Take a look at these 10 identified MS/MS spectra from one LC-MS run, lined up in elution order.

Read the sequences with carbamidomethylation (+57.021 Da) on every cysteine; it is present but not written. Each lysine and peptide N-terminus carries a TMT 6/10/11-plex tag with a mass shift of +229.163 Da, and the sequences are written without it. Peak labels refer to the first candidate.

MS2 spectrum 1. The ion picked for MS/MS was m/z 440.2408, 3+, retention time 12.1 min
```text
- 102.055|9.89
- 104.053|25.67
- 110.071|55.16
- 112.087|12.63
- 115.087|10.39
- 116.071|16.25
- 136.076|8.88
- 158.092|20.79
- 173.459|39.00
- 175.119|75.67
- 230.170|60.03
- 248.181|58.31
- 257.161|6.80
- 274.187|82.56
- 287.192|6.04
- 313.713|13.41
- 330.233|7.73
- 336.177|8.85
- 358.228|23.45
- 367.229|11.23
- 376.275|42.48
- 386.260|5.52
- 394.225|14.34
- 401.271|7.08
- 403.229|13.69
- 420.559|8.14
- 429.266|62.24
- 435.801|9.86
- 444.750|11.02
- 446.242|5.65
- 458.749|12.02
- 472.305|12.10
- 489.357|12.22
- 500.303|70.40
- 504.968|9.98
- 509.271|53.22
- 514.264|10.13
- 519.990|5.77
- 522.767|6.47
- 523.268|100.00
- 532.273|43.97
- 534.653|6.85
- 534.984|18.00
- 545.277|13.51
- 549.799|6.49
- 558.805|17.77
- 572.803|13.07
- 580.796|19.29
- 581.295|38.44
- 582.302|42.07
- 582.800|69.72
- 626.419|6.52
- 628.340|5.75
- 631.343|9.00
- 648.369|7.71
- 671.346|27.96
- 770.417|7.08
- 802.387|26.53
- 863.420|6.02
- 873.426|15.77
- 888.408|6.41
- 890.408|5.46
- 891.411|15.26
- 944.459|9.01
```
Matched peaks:
523.268  b8²⁺
274.187  y2
175.119  y1
500.303  b4
429.266  b3
230.170  tag ion
532.273  y4
671.346  y5-NH3
802.387  y6-NH3
104.053  imm. M
358.228  b2
158.092  y1-NH3
873.426  y7-NH3
394.225  b6²⁺
403.229  y3
572.803  b9²⁺
112.087  imm. R-NH3
472.305  a4
458.749  b7²⁺
514.264  y4-H2O
102.055  imm. E
944.459  y8-NH3
631.343  b5
336.177  y5-NH3²⁺
330.233  a2
401.271  a3
770.417  b6-NH3
257.161  y2-NH3
287.192  b1
ID: GAAAMREEVR (99%)
Intensity explained: 54%
Protein match: E3 ubiquitin-protein ligase UBR4 (UBR4, Q5T4S7)

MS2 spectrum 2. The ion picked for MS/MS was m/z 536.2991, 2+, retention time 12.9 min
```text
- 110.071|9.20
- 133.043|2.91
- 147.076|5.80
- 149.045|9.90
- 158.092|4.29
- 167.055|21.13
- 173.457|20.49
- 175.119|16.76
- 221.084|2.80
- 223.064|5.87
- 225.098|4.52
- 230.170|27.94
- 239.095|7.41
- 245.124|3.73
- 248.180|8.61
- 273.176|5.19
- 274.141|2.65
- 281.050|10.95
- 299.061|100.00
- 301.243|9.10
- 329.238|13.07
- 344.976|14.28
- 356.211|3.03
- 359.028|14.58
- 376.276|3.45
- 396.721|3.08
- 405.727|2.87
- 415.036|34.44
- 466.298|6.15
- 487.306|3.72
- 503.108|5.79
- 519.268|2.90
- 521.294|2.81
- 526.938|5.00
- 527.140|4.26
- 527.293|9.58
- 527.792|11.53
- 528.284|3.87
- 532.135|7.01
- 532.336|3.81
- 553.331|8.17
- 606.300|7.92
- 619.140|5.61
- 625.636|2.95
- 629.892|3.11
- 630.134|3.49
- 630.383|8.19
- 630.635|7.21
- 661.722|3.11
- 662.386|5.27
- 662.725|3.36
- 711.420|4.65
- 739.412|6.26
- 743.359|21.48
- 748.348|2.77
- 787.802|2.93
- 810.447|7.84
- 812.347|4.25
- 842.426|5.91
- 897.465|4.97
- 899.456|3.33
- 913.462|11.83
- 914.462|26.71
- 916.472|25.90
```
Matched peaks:
230.170  tag ion
743.359  y6
175.119  y1
329.238  b1
527.792  p-H2O²⁺ M+1
527.293  p-H2O²⁺
110.071  imm. H
301.243  a1
553.331  b3
606.300  y5
810.447  b5
739.412  b4
466.298  b2
158.092  y1-NH3
245.124  y2-NH3
396.721  b5-H2O²⁺
519.268  y4
405.727  b5²⁺
ID: VHSWASR (99%)
Intensity explained: 28%
Protein match: CMT1A duplicated region transcript 15 protein (CDRT15, Q96T59)

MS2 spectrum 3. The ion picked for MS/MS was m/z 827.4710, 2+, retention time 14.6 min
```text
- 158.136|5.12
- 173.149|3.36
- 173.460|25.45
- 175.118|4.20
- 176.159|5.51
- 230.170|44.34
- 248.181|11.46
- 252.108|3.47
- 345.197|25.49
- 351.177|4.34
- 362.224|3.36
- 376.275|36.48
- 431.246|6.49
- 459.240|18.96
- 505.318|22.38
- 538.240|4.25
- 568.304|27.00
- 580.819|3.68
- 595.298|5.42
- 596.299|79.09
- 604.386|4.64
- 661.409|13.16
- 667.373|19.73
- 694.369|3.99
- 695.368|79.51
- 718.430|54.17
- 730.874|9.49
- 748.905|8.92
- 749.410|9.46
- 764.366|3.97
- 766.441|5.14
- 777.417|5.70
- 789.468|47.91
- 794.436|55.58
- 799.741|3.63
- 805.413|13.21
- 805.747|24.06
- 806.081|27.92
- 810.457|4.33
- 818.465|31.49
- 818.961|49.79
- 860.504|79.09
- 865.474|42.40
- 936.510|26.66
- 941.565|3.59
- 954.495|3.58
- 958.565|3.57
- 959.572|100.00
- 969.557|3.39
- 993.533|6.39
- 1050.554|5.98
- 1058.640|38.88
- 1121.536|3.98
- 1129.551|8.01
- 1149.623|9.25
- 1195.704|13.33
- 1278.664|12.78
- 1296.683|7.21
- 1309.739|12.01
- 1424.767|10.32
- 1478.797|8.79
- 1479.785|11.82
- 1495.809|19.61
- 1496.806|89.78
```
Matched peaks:
959.572  y8
695.368  b4
596.299  b3
860.504  y7
794.436  b5
718.430  y5
818.961  p-NH3²⁺
789.468  y6
230.170  tag ion
865.474  b6
1058.640  y9
376.275  y1
818.465  p-H2O²⁺
568.304  a3
936.510  b7
345.197  b1
505.318  y2
667.373  a4
459.240  b2
1195.704  y10
661.409  y4
1278.664  b11
1309.739  y11
1149.623  b10
431.246  a2
993.533  b8
1050.554  b9
777.417  b5-NH3
766.441  a5
604.386  y3
351.177  NHV internal
941.565  y8-H2O
252.108  NH internal
ID: DNHVVAAGGVEK (99%)
Intensity explained: 74%
Protein match: Nicotinate-nucleotide pyrophosphorylase [carboxylating] (QPRT, Q15274)

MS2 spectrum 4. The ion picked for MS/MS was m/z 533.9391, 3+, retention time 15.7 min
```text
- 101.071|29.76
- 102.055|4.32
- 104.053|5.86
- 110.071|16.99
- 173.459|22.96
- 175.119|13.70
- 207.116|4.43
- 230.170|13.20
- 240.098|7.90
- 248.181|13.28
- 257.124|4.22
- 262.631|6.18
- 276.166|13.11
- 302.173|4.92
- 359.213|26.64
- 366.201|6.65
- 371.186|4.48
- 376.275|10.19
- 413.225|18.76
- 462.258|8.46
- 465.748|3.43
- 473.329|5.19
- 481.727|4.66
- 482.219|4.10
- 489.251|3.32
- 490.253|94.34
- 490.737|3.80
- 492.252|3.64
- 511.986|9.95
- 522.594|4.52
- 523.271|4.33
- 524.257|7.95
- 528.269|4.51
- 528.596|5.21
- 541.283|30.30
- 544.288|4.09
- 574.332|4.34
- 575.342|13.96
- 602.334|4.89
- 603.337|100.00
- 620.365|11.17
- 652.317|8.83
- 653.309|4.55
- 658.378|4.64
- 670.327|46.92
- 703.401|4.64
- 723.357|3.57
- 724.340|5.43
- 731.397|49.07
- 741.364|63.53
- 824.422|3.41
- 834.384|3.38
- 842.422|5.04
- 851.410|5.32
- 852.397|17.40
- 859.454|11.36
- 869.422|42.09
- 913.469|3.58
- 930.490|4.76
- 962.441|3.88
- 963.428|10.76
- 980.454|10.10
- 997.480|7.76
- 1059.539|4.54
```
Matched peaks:
603.337  b3
490.253  b2
741.364  y6
731.397  b4
670.327  y5
869.422  y7
541.283  y4
101.071  imm. Q
359.213  b1
413.225  y3
852.397  y7-NH3
110.071  imm. H
575.342  a3
175.119  y1
230.170  tag ion
276.166  y2
859.454  b5
980.454  y8-NH3
652.317  y5-H2O
462.258  a2
524.257  y4-NH3
997.480  y8
262.631  y4-NH3²⁺
104.053  imm. M
724.340  y6-NH3
851.410  y7-H2O
842.422  b5-NH3
930.490  b6
703.401  a4
1059.539  b7
528.269  p-NH3³⁺
371.186  y6²⁺
207.116  y3²⁺
523.271  y4-H2O
102.055  imm. E
257.124  QQ internal
913.469  b6-NH3
723.357  y6-H2O
ID: EMIQQAEQHTR (90%)
Intensity explained: 81%
Protein match: Coiled-coil domain-containing protein 27 (CCDC27, Q2M243)

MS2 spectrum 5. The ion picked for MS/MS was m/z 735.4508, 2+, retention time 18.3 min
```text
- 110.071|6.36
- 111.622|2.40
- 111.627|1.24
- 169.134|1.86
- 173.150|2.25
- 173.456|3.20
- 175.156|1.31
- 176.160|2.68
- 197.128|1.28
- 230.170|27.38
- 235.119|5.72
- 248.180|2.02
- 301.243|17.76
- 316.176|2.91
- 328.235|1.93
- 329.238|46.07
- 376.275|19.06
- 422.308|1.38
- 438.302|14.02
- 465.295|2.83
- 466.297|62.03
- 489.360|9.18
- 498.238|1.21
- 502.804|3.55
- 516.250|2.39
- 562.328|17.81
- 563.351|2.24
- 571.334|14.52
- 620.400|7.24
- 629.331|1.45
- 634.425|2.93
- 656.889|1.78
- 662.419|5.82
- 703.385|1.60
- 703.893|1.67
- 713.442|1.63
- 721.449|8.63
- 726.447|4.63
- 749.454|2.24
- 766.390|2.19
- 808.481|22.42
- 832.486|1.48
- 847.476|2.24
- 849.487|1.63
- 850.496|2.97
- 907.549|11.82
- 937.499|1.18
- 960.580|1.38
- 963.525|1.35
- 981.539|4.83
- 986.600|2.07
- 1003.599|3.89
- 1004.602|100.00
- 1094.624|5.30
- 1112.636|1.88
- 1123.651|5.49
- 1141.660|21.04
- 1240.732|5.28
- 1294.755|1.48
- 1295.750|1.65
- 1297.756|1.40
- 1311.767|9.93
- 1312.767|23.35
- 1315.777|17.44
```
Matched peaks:
1004.602  y7
466.297  b2
329.238  b1
230.170  tag ion
808.481  y5
1141.660  y8
376.275  y1
562.328  y8-H2O²⁺
301.243  a1
571.334  y8²⁺
438.302  a2
907.549  y6
489.360  y2
721.449  y4
620.400  y3
110.071  imm. H
662.419  b4
235.119  HP internal
1123.651  y8-H2O
1094.624  b8
981.539  b7
726.447  p-H2O²⁺
502.804  y7²⁺
850.496  b6
634.425  a4
516.250  PVSTM internal
749.454  b5
563.351  b3
986.600  y7-H2O
169.134  PV-CO internal
832.486  b6-H2O
629.331  PVSTMI internal
963.525  b7-H2O
197.128  PV internal
ID: VHPVSTMIK (99%)
Intensity explained: 81%
Protein match: L-lactate dehydrogenase A chain (LDHA, P00338)

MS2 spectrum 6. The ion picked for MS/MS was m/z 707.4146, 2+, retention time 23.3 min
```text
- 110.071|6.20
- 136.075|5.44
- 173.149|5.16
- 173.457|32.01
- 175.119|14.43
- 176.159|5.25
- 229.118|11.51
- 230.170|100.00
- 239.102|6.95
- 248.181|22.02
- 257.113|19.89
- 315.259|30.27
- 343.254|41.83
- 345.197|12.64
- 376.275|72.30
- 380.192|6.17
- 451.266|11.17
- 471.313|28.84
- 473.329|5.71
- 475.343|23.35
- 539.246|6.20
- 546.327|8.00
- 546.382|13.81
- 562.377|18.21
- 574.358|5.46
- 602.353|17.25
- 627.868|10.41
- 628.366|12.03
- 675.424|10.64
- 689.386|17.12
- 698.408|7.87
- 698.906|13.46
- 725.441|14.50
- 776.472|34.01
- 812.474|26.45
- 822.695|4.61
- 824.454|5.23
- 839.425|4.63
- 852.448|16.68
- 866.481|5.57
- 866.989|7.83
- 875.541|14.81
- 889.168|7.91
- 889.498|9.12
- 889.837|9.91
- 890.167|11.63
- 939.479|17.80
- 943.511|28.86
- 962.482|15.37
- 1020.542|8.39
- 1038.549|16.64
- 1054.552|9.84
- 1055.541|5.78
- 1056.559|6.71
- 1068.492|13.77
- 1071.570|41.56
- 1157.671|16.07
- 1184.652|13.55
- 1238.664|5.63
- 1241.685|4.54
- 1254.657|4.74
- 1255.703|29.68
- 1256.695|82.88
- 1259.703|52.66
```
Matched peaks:
230.170  tag ion
376.275  y1
343.254  b1
1071.570  y7
315.259  a1
943.511  y6
471.313  b2
812.474  y5
475.343  y2
562.377  y3
939.479  b6
602.353  b3
689.386  b4
852.448  b5
1038.549  b7
725.441  y4
698.906  p-NH3²⁺
1054.552  y7-NH3
1020.542  b7-H2O
698.408  p-H2O²⁺
574.358  a3
136.075  imm. Y
824.454  a5
ID: IQMSYSVK (99%)
Intensity explained: 49%
Protein match: Transmembrane 9 superfamily member 3 (TM9SF3, Q9HD45)

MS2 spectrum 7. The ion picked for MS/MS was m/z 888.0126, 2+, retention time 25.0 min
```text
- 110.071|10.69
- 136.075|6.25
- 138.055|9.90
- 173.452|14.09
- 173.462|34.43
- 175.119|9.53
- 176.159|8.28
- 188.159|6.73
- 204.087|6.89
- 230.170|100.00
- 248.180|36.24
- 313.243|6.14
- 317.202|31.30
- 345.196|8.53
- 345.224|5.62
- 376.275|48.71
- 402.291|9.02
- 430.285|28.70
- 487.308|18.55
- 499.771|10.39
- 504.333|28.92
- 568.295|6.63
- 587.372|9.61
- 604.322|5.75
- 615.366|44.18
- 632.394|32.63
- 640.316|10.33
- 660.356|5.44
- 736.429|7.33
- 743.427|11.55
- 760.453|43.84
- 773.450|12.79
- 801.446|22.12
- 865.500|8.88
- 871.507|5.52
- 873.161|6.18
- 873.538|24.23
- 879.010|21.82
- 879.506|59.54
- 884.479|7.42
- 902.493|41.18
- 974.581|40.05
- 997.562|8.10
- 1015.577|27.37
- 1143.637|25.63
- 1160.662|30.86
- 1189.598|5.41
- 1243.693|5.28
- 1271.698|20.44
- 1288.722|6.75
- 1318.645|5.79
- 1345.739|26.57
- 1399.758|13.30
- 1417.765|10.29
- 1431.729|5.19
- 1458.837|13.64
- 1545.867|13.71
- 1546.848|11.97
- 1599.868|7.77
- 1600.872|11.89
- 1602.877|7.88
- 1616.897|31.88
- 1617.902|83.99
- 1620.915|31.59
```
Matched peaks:
230.170  tag ion
879.506  p-NH3²⁺
376.275  y1
615.366  b4
760.453  y4
902.493  b6
974.581  y6
632.394  y3
317.202  b1
1160.662  y7
504.333  y2
430.285  b2
1015.577  b7
1345.739  y9
1143.637  b8
873.538  y5
801.446  b5
879.010  p-H2O²⁺
1271.698  b9
487.308  b3
1458.837  y10
1399.758  b10
773.450  a5
743.427  y4-NH3
587.372  a4
402.291  a2
997.562  b7-H2O
884.479  b6-H2O
1288.722  y8
1243.693  a9
ID: SLGQWTIQQQK (99%)
Intensity explained: 64%
Protein match: Protein mono-ADP-ribosyltransferase PARP9 (PARP9, Q8IXQ6)
Probable co-eluting peptide: DLECVTNLQEVAR, charge 2, m/z 888.46; its peaks: y1 175.119, y3 345.224, y10 1189.598, y11 1318.645, y12 1431.729

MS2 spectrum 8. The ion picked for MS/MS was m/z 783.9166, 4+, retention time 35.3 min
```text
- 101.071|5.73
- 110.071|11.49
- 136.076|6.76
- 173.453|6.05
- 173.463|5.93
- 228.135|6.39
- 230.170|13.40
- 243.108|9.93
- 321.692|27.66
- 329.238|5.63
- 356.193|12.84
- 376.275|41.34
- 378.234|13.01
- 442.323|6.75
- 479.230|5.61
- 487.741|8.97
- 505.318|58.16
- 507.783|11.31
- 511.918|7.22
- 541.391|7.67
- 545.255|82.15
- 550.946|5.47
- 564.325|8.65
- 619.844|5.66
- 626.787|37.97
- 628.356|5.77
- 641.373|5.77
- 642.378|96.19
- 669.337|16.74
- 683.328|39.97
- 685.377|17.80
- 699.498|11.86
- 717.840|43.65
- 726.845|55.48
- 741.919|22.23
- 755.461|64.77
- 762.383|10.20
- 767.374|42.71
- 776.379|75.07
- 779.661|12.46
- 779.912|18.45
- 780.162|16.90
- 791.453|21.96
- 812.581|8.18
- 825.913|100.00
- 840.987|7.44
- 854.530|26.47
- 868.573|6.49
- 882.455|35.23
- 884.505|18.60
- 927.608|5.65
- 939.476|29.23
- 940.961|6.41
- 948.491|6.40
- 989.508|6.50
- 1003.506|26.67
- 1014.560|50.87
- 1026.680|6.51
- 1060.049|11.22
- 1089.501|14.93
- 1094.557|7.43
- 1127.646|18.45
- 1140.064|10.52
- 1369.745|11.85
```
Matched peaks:
825.913  b12²⁺
642.378  y3
545.255  b7²⁺
776.379  b11²⁺
755.461  y4
505.318  y2
726.845  b10²⁺
1014.560  y6
717.840  b10-H2O²⁺
767.374  b11-H2O²⁺
376.275  y1
683.328  b9²⁺
626.787  b8²⁺
882.455  b13²⁺
939.476  b14²⁺
321.692  y3²⁺
1003.506  b15²⁺
854.530  y5
741.919  y10²⁺
791.453  y11²⁺
884.505  y13²⁺
779.912  p-NH3⁴⁺ M+1
1127.646  y7
685.377  y9²⁺
780.162  p-NH3⁴⁺ M+2
1089.501  b7
230.170  tag ion
378.234  y4²⁺
356.193  LNQ internal
779.661  p-NH3⁴⁺
1369.745  y9
110.071  imm. H
507.783  y6²⁺
1060.049  b16²⁺
1140.064  b17²⁺
243.108  NQ internal
487.741  b6²⁺
564.325  y7²⁺
840.987  y12²⁺
136.076  imm. Y
228.135  LN internal
628.356  y8²⁺
101.071  imm. Q
619.844  y8-NH3²⁺
479.230  b6-NH3²⁺
ID: RMPCAEDYLSVVLNQLCVLHEK (99%)
Intensity explained: 90%
Protein match: Albumin (ALB, P02768)

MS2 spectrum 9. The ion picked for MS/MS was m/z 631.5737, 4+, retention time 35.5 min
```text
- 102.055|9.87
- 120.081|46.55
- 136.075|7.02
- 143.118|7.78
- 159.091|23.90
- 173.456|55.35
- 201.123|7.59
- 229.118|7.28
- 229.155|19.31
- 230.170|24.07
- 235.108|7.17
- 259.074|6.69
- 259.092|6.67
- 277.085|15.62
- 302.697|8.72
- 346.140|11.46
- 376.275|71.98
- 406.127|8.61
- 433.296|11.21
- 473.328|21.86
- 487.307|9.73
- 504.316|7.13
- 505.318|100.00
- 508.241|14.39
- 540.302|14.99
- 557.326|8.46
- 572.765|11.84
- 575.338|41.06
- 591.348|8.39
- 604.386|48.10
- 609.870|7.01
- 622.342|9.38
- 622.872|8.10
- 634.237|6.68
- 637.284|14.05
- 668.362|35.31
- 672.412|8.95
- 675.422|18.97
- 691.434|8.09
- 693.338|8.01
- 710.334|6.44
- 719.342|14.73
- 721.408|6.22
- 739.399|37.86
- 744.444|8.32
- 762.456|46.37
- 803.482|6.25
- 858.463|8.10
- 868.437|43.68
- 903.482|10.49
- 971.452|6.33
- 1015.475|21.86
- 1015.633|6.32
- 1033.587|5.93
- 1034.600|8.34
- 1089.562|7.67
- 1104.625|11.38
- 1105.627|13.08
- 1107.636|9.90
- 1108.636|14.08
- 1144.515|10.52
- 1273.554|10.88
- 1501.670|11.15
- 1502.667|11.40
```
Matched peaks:
505.318  y2
376.275  y1
604.386  y3
120.081  imm. F
762.456  y5
868.437  b5
739.399  b4
668.362  b3
230.170  tag ion
1015.475  b6
675.422  y4
277.085  EM(+15.99) internal
540.302  b2
1502.667  b10 M+1
1501.670  b10
1273.554  b8
1144.515  b7
102.055  imm. E
487.307  y2-H2O
302.697  y3²⁺
406.127  EM(+15.99)E internal
744.444  y5-H2O
201.123  IS internal
229.118  LD internal
136.075  imm. Y
259.074  EM(+15.99)-H2O internal
259.092  EE internal
ID: FYQAEM(+15.99)EELDFISAVEK (99%)
Intensity explained: 59%
Protein match: Serpin B6 (SERPINB6, P35237)

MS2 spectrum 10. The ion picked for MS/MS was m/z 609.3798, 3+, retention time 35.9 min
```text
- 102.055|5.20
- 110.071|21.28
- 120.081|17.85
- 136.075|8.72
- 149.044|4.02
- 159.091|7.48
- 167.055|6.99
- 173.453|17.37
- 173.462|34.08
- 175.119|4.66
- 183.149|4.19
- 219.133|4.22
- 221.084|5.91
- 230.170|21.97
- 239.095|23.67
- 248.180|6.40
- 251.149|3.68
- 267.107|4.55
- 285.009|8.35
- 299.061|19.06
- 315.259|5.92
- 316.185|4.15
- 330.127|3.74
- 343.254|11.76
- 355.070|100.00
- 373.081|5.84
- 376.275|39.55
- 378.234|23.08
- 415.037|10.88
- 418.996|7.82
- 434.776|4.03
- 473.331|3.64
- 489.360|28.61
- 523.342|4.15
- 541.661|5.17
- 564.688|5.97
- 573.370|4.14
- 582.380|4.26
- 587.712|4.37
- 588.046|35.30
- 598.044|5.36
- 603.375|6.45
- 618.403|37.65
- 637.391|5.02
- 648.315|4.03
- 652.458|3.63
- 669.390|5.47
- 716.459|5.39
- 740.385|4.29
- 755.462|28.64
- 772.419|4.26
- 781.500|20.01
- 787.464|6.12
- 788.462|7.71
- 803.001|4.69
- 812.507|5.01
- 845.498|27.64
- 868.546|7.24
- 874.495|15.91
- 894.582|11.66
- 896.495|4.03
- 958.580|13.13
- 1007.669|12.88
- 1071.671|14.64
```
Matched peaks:
376.275  y1
618.403  y3
588.046  p-CH4SO³⁺
755.462  y4
489.360  y2
845.498  b5
378.234  y4²⁺
230.170  tag ion
110.071  imm. H
781.500  b5-CH4SO
1071.671  b7
958.580  b6
1007.669  b7-CH4SO
894.582  b6-CH4SO
868.546  y5
603.375  b3
669.390  b9²⁺
716.459  b4
102.055  imm. E
434.776  y5²⁺
652.458  b4-CH4SO
ID: M(+15.99)LLLEILHEIK (99%)
Intensity explained: 47%
Protein match: ERO1-like protein alpha (ERO1A, Q96HE7)

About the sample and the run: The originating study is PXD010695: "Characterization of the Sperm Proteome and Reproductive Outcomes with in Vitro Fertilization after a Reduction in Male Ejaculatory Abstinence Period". The biological source of the sample is Homo sapiens. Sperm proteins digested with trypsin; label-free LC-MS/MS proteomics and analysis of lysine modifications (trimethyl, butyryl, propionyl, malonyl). The sample: material: sperm from semen; clinical group: normal. The proteins had been digested by trypsin. Acquisition details: instrument Orbitrap Fusion, fragmentation HCD.